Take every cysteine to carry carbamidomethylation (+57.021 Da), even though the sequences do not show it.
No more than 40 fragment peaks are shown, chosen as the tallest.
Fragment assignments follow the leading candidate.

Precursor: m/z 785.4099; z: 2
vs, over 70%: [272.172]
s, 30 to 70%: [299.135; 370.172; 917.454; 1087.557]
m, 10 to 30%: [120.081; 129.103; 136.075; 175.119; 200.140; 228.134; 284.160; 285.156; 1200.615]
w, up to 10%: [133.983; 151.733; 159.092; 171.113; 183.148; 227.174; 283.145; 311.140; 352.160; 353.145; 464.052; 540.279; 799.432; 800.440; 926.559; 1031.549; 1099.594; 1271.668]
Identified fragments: 175.119 (y1); 917.454 (y7); 1087.557 (y9); 1271.668 (y11); 299.135 (b3); 370.172 (b4); 540.279 (b6); 352.160 (b4-H2O); 353.145 (b4-NH3); 171.113 (IG internal); 283.145 (YF-CO internal); 311.140 (YF internal); 120.081 (F immonium); 136.075 (Y immonium)
Sequence: [Acetyl]-QGAAIGIPYFTAYR (40%); or none of these (60%)
Precursor neutral mass: 1568.805 Da

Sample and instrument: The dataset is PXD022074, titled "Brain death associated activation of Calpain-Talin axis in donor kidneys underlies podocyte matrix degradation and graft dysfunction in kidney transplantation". Sample from Homo sapiens. Conditions of this sample: run type: fraction series; material: kidney cortex biopsy, pooled; fraction: gel slice 16. The proteins underwent trypsin digestion. Data acquired on Q Exactive HF.